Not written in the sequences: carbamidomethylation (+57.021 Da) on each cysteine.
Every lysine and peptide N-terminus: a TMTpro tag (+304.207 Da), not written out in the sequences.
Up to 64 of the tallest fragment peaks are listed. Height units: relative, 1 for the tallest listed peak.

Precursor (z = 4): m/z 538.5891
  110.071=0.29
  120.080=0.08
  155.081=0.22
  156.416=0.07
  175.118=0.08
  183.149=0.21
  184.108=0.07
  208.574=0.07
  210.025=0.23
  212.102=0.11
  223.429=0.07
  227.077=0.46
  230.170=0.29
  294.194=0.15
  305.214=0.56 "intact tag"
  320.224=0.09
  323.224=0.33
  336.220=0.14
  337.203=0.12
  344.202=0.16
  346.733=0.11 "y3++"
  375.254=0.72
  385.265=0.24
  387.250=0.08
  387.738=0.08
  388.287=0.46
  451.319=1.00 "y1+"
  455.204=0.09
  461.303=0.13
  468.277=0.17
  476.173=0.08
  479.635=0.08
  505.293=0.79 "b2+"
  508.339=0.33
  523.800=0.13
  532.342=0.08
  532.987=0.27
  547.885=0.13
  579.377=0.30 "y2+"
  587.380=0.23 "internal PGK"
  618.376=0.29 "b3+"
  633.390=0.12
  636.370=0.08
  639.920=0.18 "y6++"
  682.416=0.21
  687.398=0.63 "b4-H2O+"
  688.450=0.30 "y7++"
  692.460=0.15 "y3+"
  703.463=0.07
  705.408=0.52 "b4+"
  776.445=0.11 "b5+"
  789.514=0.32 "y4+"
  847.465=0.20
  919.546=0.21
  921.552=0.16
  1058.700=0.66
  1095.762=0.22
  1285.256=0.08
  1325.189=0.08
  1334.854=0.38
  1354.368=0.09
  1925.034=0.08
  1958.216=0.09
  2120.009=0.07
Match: AELSAPGKPLQK - 99%
Error: +1.3 ppm
Intensity explained: 38%
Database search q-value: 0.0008
Observed mass: 2150.327 Da

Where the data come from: The protease used was trypsin. Instrument: Orbitrap Exploris 480. Fragment peaks have been charge-reduced to 1+ wherever their charge could be determined.